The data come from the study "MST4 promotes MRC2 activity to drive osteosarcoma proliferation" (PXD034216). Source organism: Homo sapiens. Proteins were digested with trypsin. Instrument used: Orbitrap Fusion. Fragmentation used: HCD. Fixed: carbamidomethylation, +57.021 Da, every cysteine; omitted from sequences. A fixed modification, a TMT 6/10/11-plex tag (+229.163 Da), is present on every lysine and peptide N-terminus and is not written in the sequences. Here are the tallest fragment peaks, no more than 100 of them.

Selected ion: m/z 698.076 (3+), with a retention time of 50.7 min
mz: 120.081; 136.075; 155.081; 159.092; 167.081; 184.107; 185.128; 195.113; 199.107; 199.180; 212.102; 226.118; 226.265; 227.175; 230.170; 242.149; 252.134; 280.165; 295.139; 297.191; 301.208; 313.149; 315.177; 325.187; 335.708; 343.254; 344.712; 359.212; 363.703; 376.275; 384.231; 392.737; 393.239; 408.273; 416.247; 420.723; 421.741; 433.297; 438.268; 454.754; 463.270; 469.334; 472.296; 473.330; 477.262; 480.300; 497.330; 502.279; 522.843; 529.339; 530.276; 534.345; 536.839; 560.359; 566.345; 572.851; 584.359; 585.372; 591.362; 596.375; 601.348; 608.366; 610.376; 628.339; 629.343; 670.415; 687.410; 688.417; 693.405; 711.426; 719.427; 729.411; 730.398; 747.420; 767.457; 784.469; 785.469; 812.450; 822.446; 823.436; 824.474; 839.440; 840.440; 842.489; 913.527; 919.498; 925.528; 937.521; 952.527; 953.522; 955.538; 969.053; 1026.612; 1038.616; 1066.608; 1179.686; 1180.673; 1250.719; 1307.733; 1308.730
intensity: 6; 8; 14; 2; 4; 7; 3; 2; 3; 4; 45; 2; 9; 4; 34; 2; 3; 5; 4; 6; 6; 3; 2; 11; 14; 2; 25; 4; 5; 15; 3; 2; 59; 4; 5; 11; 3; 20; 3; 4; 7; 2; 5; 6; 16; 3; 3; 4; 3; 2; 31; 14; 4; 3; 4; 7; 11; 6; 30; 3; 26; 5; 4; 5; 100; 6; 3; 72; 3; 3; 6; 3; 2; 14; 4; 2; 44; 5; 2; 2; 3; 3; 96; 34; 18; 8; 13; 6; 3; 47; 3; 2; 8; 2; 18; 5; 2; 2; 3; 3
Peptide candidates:
* EGNVPNIIIAGPPGTGK (confident, 99%)
Formula: C88[13C]8H160N22[15N]2O27 | Intensity explained: 76% | Species: Homo sapiens | Measured neutral mass: 2091.206 Da | Order not fixed by the main ion series: G2-N3, P5-N6
Interpreted peaks: [(629.34, "b4"), (840.44, "b6"), (688.42, "y5"), (393.24, "y6++"), (953.52, "b7"), (212.10, "PN internal"), (785.47, "y6"), (230.17, "intact tag"), (842.49, "y7"), (530.28, "b3"), (591.36, "y4"), (601.35, "a4"), (344.71, "y5++"), (433.30, "y2"), (913.53, "y8"), (1066.61, "b8"), (376.28, "y1"), (155.08, "GP internal"), (335.71, "y5-H2O++"), (534.35, "y3"), (925.53, "a7"), (325.19, "PNI internal"), (1026.61, "y9"), (184.11, "PN-CO internal"), (1179.69, "b9"), (359.21, "b1"), (502.28, "a3"), (767.46, "y6-H2O"), (199.18, "II-CO internal"), (227.18, "II internal"), (824.47, "y7-H2O"), (252.13, "GPP internal"), (384.23, "y6-H2O++"), (438.27, "PNII internal"), (185.13, "IA internal"), (313.15, "PGTG internal"), (242.15, "IAG internal"), (195.11, "PP internal"), (1250.72, "b10"), (1038.62, "a8"), (226.12, "AGP internal")]